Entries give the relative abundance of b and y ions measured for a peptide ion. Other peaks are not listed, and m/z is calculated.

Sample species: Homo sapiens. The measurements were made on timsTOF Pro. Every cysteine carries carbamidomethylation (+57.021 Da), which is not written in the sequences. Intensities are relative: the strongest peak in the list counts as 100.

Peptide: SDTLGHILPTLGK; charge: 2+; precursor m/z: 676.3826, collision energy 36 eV
204.13	9	y2
304.11	29	b3
317.22	36	y3
418.27	34	y4
474.22	27	b5
515.32	100	y5
611.28	41	b6
628.40	39	y6
724.36	30	b7
741.49	53	y7
837.45	52	b8
878.55	32	y8
935.57	29	y9
1035.55	16	b10
1048.65	23	y10
1148.63	5	b11
1149.70	16	y11
1205.65	10	b12

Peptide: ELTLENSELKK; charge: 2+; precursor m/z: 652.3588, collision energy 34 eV
243.13	94	b2
275.21	14	y2
344.18	36	b3
388.29	42	y3
457.27	37	b4
517.33	16	y4
586.31	14	b5
604.37	100	y5
700.35	6	b6
718.41	70	y6
787.38	27	b7
847.45	96	y7
916.43	43	b8
960.54	73	y8
1029.51	13	b9
1061.58	19	y9

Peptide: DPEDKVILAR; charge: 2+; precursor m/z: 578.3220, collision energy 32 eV
342.13	39	b3
359.24	53	y3
457.16	21	b4
472.32	100	y4
571.39	90	y5
585.25	18	b5
684.32	20	b6
699.49	96	y6
797.40	28	b7
814.51	57	y7
910.49	19	b8
943.56	29	y8
1040.61	10	y9

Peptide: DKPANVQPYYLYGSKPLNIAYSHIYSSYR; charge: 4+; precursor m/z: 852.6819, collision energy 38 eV
244.13	29	b2
338.18	35	y2
341.18	12	b3
377.20	27	b7^2
425.21	44	y3
425.72	28	b8^2
463.23	78	y7^2
506.75	46	y8^2
507.26	28	b9^2
512.25	82	y4
526.26	58	b5
588.28	37	y9^2
588.79	100	b10^2
623.80	43	y10^2
625.33	47	b6
645.33	40	b11^2
675.31	95	y5
680.34	12	y11^2
726.86	33	b12^2
737.36	23	y12^2
753.39	82	b7
788.39	98	y6
793.90	31	y13^2
842.43	65	y14^2
850.44	26	b8
906.48	13	y15^2
925.45	42	y7
949.99	20	y16^2
978.50	51	y17^2
1012.48	82	y8
1013.51	32	b9
1025.03	17	b18^2
1060.03	53	y18^2
1081.57	40	b19^2
1116.58	30	y19^2
1117.09	32	b20^2
1175.55	44	y9
1176.57	32	b10
1198.11	15	y20^2
1198.62	38	b21^2
1242.13	30	b22^2
1246.59	39	y10
1279.64	15	y21^2
1289.65	8	b11
1328.17	34	y22^2
1359.67	12	y11
1392.20	20	y23^2
1452.72	6	b12
1473.71	6	y12
1683.85	23	y14

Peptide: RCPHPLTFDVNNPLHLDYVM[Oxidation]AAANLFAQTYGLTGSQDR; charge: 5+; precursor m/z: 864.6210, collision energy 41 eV
290.15	27	y2
317.14	21	b2
324.66	29	b5^2
381.20	31	b6^2
418.20	26	y3
431.72	23	b7^2
498.74	23	y9^2
505.24	30	y4
505.26	31	b8^2
551.25	60	b4
562.26	52	y5
562.77	65	b9^2
612.30	22	b10^2
613.29	34	y11^2
663.31	100	y6
669.32	25	b11^2
722.35	16	y13^2
726.35	30	b12^2
761.39	19	b6
774.87	45	b13^2
776.39	49	y7
833.41	48	y8
899.94	10	b15^2
956.49	17	b16^2
996.47	18	y9
1009.50	19	b8
1014.00	9	b17^2
1015.98	5	y19^2
1095.53	4	b18^2
1097.52	16	y10
1124.53	4	b9
1145.07	16	b19^2
1218.58	27	b20^2
1223.60	11	b10
1225.58	21	y11
1254.10	11	b21^2
1289.62	23	b22^2
1296.62	10	y12
1325.14	22	b23^2
1382.16	23	b24^2
1443.69	19	y13

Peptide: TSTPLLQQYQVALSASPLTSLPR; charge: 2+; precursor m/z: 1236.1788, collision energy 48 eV
272.17	100	y2
472.29	21	y4
500.27	20	b5
573.34	39	y5
613.36	28	b6
741.41	18	b7
783.47	53	y7
869.47	37	b8
870.50	25	y8
941.54	20	y9
1028.57	43	y10
1032.54	19	b9
1141.66	8	y11
1160.59	40	b10
1212.69	18	y12
1259.66	20	b11
1311.76	9	y13
1439.82	50	y14
1443.78	18	b13
1530.82	10	b14